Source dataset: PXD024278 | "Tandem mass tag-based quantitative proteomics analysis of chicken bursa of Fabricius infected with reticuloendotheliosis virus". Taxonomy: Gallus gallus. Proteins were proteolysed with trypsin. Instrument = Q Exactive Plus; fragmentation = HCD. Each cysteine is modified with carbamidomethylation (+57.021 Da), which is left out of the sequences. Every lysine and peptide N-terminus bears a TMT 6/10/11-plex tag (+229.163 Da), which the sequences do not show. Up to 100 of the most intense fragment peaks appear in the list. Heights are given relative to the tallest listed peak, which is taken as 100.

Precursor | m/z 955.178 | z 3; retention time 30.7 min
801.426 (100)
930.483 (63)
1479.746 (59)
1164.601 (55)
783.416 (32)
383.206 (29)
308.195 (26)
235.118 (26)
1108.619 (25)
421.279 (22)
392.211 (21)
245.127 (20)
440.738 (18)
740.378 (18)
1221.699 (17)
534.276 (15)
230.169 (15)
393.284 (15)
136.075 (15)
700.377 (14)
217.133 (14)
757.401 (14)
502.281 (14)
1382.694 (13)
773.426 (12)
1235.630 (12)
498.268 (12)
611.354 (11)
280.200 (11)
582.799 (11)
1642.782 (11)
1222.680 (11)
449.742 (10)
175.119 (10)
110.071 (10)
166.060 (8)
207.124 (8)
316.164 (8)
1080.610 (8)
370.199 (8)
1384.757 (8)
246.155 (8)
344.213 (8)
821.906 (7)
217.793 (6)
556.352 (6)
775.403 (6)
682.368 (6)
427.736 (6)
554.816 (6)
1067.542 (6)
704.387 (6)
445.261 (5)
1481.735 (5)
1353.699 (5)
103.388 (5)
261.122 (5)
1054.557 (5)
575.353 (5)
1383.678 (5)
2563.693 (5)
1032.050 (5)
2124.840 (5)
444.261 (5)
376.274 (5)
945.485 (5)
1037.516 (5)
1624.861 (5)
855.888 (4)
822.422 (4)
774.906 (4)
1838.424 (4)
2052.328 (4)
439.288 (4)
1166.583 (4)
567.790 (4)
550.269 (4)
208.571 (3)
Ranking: {"NTGPTTPPLIYPFAPHPEELSLSR": 0.99}
Calculated monoisotopic mass: 2862.5119 Da
Cleavages seen: 16 of 23
Fragment ions: y1 175.119; y5 575.353; y6 704.387; y8 930.483; y9 1067.542; y9^2 534.276; y10 1164.601; y10^2 582.799; y11 1235.630; y12 1382.694; y13 1479.746; y13^2 740.378; y14 1642.782; y14^2 821.906; y18^2 1032.050; b1 344.213; b2 445.261; b3 502.281; b5 700.377; b6 801.426; b9 1108.619; b10 1221.699; b11 1384.757; y2-NH3 245.127; y4-H2O 444.261; b5-H2O 682.368; b6-H2O 783.416; int. PH-CO 207.124; int. PH 235.118; int. YP 261.122; int. PPL 308.195; int. PFA 316.164; int. PPLI 421.279; immonium H 110.071; immonium Y 136.075; tag ion 230.169